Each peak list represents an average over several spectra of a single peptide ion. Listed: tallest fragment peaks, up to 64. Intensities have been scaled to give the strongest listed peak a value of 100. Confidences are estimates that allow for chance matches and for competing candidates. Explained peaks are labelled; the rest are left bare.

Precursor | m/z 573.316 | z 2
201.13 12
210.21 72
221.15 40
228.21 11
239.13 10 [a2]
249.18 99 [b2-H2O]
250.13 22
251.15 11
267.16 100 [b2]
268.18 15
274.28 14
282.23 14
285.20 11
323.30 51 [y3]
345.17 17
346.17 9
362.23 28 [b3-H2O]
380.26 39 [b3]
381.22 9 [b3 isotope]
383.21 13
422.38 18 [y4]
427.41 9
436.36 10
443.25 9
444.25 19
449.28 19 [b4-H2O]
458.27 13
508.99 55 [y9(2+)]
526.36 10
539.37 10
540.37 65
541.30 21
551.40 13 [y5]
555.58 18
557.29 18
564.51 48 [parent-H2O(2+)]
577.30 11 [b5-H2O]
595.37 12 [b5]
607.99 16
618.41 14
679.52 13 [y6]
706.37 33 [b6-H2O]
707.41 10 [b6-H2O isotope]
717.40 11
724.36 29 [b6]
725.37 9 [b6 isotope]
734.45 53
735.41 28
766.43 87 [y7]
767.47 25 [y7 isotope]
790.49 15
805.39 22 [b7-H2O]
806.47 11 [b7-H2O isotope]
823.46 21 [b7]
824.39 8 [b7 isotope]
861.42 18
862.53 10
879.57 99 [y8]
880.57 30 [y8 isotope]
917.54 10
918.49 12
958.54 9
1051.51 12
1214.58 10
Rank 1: EHLSQEVL[Label:13C(6)]GK (secure, 99%)
Theoretical neutral mass: 1144.6184 Da
Intensity explained: 57%
Backbone bonds with an ion: 7 of 9
Residues the ladder does not order: L8-K10

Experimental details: The sample comes from Escherichia coli. The technique used to fragment the peptides was HCD. Fragment m/z values are accurate only to about 0.5.